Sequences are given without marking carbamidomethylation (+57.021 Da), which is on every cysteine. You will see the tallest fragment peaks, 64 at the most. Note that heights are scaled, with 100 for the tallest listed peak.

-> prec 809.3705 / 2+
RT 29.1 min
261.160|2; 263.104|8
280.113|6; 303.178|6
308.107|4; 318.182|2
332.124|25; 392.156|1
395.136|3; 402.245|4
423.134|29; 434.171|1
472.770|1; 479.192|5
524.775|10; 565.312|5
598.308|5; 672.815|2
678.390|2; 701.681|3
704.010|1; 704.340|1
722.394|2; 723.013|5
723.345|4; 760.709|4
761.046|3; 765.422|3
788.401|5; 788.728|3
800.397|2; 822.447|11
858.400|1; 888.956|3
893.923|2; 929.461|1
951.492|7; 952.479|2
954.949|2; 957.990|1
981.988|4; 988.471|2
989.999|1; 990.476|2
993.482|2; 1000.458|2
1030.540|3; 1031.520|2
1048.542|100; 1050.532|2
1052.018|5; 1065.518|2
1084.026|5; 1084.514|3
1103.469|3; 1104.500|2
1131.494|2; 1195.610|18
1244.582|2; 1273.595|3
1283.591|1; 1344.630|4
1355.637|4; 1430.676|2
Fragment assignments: 303.178 y(3)+ +AGR | 402.245 y(4)+ +V | 565.312 y(5)+ +Y | 678.390 y(6)+ +L | 765.422 y(7)+ +S | 822.447 y(8)+ +G | 951.492 y(9)+ +E | 1048.542 y(10)+ +P | 524.775 y(10)++ | 1195.610 y(11)+ +F | 598.308 y(11)++ | 1355.637 y(12)+ +C | 263.104 b(2)+ +DF | 423.134 b(3)+ +C | 1030.540 y(10)-H2O+ | 1031.520 y(10)-NH3+ | 395.136 a(3)+ | 280.113 internal FC-CO | 308.107 internal FC
First choice: DFCFPEGSLYVAGR
ID confidence: 99%
Formula: C73H104N18O22S
Precursor error: -1.8 ppm
Intensity explained: 63%
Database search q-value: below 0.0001
Protein match: Nicotinamidase (HNV28_20330, A0A7Y4IJX1)
Location: 64-77
Neutral mass: 1616.726 Da
Order taken from the database: D1-F2, A12-R14
Probably mixed in: IAEQGAAADGLSVIMEGHTQWSR [z=3] - 1000.458 y(8)+ | 1131.494 y(9)+ | 1244.582 y(10)+ | 1430.676 y(12)+

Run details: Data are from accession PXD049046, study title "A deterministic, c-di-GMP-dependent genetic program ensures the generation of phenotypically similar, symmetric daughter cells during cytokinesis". The material is from Myxococcus xanthus. Sample details: material: cells; treatment: biotin 100 µM and cephalexin 35 µg/ml; time: 4 h; medium: 1% CTT liquid medium; extract: streptavidin enrichment of biotinylated proteins, on-bead tryptic digest. Proteins were proteolysed with trypsin. MS2 spectra: HCD, acquired on Orbitrap Exploris 480.